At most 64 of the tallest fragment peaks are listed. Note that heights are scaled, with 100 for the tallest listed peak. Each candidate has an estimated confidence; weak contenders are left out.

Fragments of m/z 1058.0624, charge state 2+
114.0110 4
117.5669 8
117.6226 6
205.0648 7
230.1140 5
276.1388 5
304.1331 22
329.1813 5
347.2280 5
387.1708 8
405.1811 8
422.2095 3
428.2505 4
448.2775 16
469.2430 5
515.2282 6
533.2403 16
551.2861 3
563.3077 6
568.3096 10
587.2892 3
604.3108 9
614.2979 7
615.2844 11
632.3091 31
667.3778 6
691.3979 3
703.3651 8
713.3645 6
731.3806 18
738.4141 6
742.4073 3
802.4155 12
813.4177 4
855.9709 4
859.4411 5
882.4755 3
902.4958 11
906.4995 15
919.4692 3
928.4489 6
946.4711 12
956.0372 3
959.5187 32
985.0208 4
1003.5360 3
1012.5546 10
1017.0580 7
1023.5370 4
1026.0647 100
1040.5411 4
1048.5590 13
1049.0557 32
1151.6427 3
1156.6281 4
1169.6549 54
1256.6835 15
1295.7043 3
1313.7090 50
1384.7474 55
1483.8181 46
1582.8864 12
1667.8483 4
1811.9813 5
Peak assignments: 205.0648 (b2), 230.1140 (TQ internal), 276.1388 (a3), 304.1331 (b3), 329.1813 (VTQ internal), 347.2280 (y3), 387.1708 (b4-H2O), 405.1811 (b4), 428.2505 (VTQV internal), 448.2775 (y4), 469.2430 (b5-CH4SO), 515.2282 (b5-H2O), 533.2403 (b5), 563.3077 (y5), 568.3096 (b6-CH4SO), 604.3108 (a6), 614.2979 (b6-H2O), 615.2844 (b6-NH3), 632.3091 (b6), 667.3778 (b7-CH4SO), 691.3979 (y6), 713.3645 (b7-H2O), 731.3806 (b7), 738.4141 (b8-CH4SO), 742.4073 (y15++), 802.4155 (b8), 855.9709 (y17++), 859.4411 (b9), 882.4755 (b10-CH4SO), 902.4958 (y8), 906.4995 (y18++), 919.4692 (b19-H2O++), 946.4711 (b10), 956.0372 (y19++), 959.5187 (y9), 1026.0647 (prec-CH4SO++), 1049.0557 (prec-H2O++), 1151.6427 (y11-H2O), 1169.6549 (y11), 1256.6835 (y12), 1295.7043 (y13-H2O), 1313.7090 (y13), 1384.7474 (y14), 1483.8181 (y15), 1582.8864 (y16), 1667.8483 (b17), 1811.9813 (y18)
Candidate: M[+15.9949]GVTQVVAGSPIGPNKDTSIK [99%]
Mass error: +2.9 ppm; Matched intensity: 88%; Protein's organism: Methanococcus maripaludis; Measured neutral mass: 2114.110 Da; Order not fixed by the main ion series: M1-G2, P11-I12, P14-N15, S19-K21

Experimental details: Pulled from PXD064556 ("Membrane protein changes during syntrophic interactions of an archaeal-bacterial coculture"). Species in the dataset: Nitratidesulfovibrio vulgaris str. Hildenborough and Methanococcus maripaludis S2. Recorded for this sample: treatment: monoculture; material: whole cells; medium: CCMA medium, anaerobic, 37 °C; time: stationary phase. Digestion protease: trypsin. MS instrument: Orbitrap Exploris 480 | fragmentation: HCD.